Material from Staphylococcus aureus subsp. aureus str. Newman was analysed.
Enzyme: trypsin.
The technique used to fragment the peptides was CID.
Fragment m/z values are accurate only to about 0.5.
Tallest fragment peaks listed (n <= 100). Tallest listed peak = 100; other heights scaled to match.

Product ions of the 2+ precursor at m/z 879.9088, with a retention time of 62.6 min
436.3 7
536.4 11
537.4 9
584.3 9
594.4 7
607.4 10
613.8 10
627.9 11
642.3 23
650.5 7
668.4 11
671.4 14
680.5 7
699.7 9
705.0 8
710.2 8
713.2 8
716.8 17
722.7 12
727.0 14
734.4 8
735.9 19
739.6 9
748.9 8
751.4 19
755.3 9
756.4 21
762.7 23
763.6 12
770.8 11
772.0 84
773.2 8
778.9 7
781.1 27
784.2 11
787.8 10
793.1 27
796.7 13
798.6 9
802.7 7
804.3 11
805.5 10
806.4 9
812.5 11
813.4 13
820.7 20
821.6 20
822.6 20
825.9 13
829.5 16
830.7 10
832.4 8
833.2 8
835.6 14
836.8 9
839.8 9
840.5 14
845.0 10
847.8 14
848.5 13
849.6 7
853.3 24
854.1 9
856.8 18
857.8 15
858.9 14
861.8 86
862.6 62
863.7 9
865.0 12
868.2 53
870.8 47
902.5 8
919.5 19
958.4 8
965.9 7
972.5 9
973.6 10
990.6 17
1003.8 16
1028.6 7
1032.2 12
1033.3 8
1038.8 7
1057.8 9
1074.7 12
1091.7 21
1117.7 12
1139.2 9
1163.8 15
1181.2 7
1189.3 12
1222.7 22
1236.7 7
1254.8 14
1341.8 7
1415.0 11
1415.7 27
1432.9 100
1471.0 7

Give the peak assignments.
642.3 [y6]; 756.4 [y7]; 919.5 [y8]; 990.6 [y9]; 1091.7 [y10]; 1222.7 [y11]; 1432.9 [y13]; 781.1 [y14++]; 668.4 [b6]; 840.5 [b8]; 1003.8 [b9]; 1117.7 [b10]; 1254.8 [b11]; 1341.8 [b12]; 1471.0 [b13]; 772.0 [y14-H2O++]; 650.5 [b6-H2O]; 1236.7 [b11-H2O]; 870.8 [precursor-H2O++]

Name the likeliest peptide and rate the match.
TPQPIMTAYNHSENGV (firm, 99%)

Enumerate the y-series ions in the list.
y6, y7, y8, y9, y10, y11, y13 and y14.

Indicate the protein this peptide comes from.
Uncharacterized protein (NWMN_0354, A0A0H3KAT0), residues 278 to 293.

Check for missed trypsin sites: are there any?
The peptide contains none.

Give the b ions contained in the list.
b6, b8, b9, b10, b11, b12 and b13.